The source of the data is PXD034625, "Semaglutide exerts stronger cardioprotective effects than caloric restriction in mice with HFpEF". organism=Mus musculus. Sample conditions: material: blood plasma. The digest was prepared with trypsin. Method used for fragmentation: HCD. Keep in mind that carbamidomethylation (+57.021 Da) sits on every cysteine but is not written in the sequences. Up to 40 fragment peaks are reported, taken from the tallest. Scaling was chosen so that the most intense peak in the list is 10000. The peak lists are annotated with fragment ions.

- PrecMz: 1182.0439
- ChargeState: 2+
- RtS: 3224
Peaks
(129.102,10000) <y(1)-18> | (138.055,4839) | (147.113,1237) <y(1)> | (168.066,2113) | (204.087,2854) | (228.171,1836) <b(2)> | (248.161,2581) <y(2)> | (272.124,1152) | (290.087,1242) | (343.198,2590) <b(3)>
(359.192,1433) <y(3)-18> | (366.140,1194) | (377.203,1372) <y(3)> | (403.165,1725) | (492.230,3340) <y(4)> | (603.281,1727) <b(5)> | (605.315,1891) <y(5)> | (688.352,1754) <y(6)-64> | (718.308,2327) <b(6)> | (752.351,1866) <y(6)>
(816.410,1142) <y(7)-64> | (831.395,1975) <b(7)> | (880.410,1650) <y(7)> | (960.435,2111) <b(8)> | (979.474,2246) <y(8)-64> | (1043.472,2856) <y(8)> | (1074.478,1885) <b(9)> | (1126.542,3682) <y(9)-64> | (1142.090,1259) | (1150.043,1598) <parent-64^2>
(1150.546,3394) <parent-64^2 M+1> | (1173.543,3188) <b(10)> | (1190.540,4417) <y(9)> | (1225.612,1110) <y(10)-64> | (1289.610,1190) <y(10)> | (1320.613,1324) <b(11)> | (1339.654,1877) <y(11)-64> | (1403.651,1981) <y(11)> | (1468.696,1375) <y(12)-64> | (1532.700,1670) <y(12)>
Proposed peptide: VKDMEDLENVFYQM[Oxidation]IDETK - 0.99
Modifications: oxidation on M14 | Elemental formula: C102H159N23O37S2 | Matched intensity: 82% | Bond coverage: 16 of 18 | Measured neutral mass: 2362.073 Da